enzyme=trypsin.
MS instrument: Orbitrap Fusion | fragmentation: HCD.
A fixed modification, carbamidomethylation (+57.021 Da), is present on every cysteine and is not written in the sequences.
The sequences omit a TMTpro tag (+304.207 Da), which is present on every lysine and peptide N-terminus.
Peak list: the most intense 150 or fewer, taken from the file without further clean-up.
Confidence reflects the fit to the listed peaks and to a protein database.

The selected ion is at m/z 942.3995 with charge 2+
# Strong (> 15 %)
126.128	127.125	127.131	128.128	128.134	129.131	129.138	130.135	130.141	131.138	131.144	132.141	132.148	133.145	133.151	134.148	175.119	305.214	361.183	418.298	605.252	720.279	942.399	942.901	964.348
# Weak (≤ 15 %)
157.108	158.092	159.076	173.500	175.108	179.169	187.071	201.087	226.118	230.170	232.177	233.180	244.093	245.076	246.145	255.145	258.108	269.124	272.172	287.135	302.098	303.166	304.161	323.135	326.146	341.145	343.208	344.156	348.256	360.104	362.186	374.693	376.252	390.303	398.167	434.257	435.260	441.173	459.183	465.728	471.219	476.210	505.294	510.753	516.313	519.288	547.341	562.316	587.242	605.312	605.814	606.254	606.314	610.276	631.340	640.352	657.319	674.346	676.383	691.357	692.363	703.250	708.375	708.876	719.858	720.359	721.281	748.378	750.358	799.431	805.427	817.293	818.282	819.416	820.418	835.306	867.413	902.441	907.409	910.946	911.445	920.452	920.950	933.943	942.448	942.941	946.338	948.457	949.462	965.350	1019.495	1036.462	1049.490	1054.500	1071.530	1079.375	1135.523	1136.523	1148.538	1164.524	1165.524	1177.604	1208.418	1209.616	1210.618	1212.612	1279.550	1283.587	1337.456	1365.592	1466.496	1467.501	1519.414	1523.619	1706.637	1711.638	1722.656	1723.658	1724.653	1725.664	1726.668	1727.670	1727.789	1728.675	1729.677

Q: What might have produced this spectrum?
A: LEEEDEDDEDGER [secure, 99%]

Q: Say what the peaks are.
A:
126.128,reporter
127.125,reporter
127.131,reporter
128.128,reporter
128.134,reporter
129.131,reporter
129.138,reporter
130.135,reporter
130.141,reporter
131.138,reporter
131.144,reporter
132.141,reporter
132.148,reporter
133.145,reporter
133.151,reporter
134.148,reporter
157.108,y1-H2O
158.092,y1-NH3
159.076,int(GE-CO)
175.119,y1
187.071,int(GE)
245.076,int(ED)
287.135,y2-NH3
302.098,int(EDG)
304.161,y2
305.214,cleaved tag
344.156,y3-NH3
360.104,int(DED)
361.183,y3
362.186,y3 M+1
390.303,a1
418.298,b1
459.183,y4-NH3
476.210,y4
547.341,b2
587.242,y5-H2O
605.252,y5
606.254,y5 M+1
676.383,b3
703.250,y6-NH3
720.279,y6
721.281,y6 M+1
805.427,b4
817.293,y7-H2O
818.282,y7-NH3
835.306,y7
902.441,b5-H2O
920.452,b5
942.399,precursor^2
942.901,precursor^2 M+1
946.338,y8-H2O
964.348,y8
965.350,y8 M+1
1049.490,b6
1079.375,y9
1136.523,a7
1164.524,b7
1165.524,b7 M+1
1208.418,y10
1279.550,b8
1337.456,y11
1466.496,y12
1467.501,y12 M+1
1523.619,b10

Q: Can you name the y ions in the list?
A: y1, y2, y3, y4, y5, y6, y7, y8, y9, y10, y11 and y12.

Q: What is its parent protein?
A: Calpain-2 catalytic subunit (Capn2, Q07009), residues 391 to 403; number of other genes with the same peptide: 1.

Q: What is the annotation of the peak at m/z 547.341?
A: You are looking at b2 at m/z 547.341, which corresponds to the first 2 residues (LE), charge 1+.